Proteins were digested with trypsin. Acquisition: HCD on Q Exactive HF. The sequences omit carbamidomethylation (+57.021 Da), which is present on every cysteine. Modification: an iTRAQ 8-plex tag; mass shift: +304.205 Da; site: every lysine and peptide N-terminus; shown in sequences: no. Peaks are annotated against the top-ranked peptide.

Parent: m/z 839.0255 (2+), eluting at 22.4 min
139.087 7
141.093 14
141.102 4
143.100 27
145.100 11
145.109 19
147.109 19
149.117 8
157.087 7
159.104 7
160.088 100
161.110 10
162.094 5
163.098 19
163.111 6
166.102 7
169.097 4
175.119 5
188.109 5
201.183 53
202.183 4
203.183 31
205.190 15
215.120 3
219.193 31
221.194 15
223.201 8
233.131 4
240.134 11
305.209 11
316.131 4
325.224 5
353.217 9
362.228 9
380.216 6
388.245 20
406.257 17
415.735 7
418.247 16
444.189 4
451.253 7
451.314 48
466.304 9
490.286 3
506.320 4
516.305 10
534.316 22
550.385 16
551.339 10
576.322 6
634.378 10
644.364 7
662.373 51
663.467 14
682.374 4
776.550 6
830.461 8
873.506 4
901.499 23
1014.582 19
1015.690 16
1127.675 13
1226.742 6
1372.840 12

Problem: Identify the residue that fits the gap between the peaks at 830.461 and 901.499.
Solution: A gap of 71.038 fits alanine (A), residue mass 71.037.

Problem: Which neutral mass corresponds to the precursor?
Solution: From (m/z − 1.00728) × 2 we get 1676.036 Da.

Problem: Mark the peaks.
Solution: 240.134 [PAA internal], 305.209 [intact tag], 353.217 [PAAI internal], 406.257 [b1], 451.314 [y1], 506.320 [a2], 516.305 [b2-H2O], 534.316 [b2], 550.385 [y2], 634.378 [a3], 644.364 [b3-H2O], 662.373 [b3], 663.467 [y3], 776.550 [y4], 830.461 [b5], 873.506 [a6], 901.499 [b6], 1014.582 [b7], 1015.690 [y7], 1127.675 [b8], 1226.742 [b9]

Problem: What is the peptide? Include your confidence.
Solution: TQQPAAILVK
Estimated confidence: very strong

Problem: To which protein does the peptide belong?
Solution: Extracellular solute-binding protein (MAE_47420, B0JUW6), residues 164 to 173.

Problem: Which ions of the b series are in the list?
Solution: b1, b2, b3, b5, b6, b7, b8 and b9.

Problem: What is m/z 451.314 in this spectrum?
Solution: m/z 451.314 corresponds to y1, i.e. the last residue (K), charge 1+.

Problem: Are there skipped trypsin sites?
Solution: It has none.